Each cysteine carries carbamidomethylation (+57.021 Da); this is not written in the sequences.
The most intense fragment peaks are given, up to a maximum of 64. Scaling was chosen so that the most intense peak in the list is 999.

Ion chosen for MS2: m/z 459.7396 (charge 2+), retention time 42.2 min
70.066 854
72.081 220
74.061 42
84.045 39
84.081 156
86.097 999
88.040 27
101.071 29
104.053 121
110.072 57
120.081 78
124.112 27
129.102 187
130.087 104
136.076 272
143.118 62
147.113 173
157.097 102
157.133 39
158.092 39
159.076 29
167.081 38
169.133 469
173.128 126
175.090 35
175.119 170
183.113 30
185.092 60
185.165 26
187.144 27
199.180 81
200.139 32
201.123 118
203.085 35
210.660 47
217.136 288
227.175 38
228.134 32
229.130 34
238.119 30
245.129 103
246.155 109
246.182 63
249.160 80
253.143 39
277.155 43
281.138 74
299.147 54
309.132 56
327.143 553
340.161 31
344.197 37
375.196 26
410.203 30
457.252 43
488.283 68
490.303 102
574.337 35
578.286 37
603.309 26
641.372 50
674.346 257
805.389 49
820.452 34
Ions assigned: 175.119 (y1), 246.155 (y2), 375.196 (y3), 488.283 (y4), 674.346 (y6), 805.389 (y7), 245.129 (b2), 158.092 (y1-NH3), 229.130 (y2-NH3), 217.136 (a2), 84.045 (imm(E-H2O)), 86.097 (imm(L/I)), 104.053 (imm(M))
Leading candidate: LMGEIEAR
Match probability: 99%
Modifications: none; Elemental formula: C38H67N11O13S; Calculated mass: 917.4641 Da; Precursor error: +0.6 ppm; Share of listed intensity explained: 31%; Cleavages seen: 6 of 7; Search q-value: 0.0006; Measured neutral mass: 917.465 Da; Residues the ladder does not order: G3-E4

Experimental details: Conditions of this sample: organism: human gut metagenome; material: feces. Enzymatic digestion was performed using trypsin. What were the spectra measured on? Q Exactive HF.